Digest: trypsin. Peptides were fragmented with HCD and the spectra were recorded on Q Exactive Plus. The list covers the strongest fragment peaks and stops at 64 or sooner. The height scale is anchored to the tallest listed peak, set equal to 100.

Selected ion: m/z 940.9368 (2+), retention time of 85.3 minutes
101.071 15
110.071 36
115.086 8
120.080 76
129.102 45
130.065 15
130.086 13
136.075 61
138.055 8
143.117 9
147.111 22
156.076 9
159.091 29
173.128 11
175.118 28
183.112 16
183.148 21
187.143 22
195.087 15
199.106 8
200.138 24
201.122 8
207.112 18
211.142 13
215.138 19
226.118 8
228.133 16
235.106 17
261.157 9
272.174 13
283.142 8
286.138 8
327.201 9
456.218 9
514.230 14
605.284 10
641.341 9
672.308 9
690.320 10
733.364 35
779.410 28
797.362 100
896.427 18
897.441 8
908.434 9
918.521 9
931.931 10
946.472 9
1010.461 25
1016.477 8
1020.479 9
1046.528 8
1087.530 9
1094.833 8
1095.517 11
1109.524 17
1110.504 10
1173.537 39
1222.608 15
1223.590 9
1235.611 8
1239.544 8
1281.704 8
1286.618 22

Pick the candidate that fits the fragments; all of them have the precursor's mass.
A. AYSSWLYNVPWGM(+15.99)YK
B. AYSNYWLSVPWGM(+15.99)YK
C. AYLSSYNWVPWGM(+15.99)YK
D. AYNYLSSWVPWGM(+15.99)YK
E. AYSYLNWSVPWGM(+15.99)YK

A, AYSSWLYNVPWGM(+15.99)YK.

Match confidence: 99%
Annotated peaks:
y1-H2O: 129.102
y1-NH3: 130.086
immonium Y: 136.075
y1: 147.111
immonium W: 159.091
a2: 207.112
b2: 235.106
y4: 514.230
b6-H2O: 690.320
y6-CH4SO: 733.364
y6: 797.362
y7: 896.427
p-H2O++: 931.931
y8-CH4SO: 946.472
y8: 1010.461
y9: 1173.537
y10: 1286.618